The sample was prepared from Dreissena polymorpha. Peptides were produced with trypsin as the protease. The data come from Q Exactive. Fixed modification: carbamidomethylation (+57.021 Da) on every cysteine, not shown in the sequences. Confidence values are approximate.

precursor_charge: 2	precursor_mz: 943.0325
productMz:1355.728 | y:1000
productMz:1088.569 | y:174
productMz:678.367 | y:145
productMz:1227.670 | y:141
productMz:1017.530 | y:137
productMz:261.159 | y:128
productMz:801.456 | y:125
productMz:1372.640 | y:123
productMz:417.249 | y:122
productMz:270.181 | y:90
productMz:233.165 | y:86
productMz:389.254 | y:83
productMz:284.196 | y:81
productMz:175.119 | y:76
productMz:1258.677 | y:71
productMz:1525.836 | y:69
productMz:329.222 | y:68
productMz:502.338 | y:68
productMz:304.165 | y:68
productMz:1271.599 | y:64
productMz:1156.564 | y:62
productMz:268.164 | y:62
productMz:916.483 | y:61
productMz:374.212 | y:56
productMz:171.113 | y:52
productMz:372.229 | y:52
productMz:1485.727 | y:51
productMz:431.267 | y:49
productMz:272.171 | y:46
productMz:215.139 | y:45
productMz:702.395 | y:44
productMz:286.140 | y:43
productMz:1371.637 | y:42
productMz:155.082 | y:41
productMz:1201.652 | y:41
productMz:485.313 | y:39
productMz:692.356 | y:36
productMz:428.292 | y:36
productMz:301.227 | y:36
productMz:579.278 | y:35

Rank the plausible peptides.
  LFVGLPGLATDVQTVAQR	99%

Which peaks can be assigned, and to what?
* 1355.728 = y13+
* 1088.569 = y10+
* 678.367 = y13++
* 1017.530 = y9+
* 261.159 = b2+
* 801.456 = y7+
* 417.249 = b4+
* 233.165 = a2+
* 389.254 = a4+
* 175.119 = y1+
* 1258.677 = y12+
* 1525.836 = y15+
* 304.165 = internal FVG
* 268.164 = internal GLP
* 916.483 = y8+
* 374.212 = y3+
* 702.395 = y6+
* 155.082 = internal PG
* 1201.652 = y11+
Apparently also in the isolation window: IGVELTDSNYVLLCMR, charge 2, m/z 941.97; its peaks: b2+ 171.113, b3+ 270.181, y4+ 579.278, y5+ 692.356, y11+ 1371.637